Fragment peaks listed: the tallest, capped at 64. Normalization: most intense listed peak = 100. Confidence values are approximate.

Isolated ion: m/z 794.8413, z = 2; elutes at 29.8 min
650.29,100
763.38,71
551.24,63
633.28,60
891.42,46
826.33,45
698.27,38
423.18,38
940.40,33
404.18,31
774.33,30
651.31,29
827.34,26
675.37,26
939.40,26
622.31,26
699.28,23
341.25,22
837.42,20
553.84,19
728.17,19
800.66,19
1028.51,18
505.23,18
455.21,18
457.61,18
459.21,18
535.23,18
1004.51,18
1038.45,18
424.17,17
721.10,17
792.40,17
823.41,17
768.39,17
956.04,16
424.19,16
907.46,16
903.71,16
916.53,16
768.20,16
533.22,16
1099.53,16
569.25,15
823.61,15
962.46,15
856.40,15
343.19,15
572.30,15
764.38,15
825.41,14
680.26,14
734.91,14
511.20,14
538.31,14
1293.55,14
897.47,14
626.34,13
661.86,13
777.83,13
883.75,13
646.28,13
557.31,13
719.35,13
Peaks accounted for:
b4: 423.18
y4: 455.21
b5-H2O: 533.22
b5: 551.24
y5: 569.25
a6: 622.31
b6-NH3: 633.28
b6: 650.29
b6 13C: 651.31
y6-H2O: 680.26
y6: 698.27
b7: 763.38
b7 13C: 764.38
y7: 826.33
y7 13C: 827.34
b8: 891.42
y8: 939.40
y9: 1038.45
Possible peptides:
  SGYDQVLQENSSDF | 0.99
Molecular formula: C67H97N17O28
Monoisotopic mass: 1587.6689 Da
Share of listed intensity explained: 45%
Bond coverage: 7 of 13
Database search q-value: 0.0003
Order not shown by the fragments: S1-D4, S11-F14

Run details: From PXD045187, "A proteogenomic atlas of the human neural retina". The material is from Homo sapiens. The sample: material: neural retina; clinical group: healthy (no visual impairment). Peptides were generated by digestion with chymotrypsin. Measured on timsTOF Pro 2. Fragment tolerance: 0.5 m/z.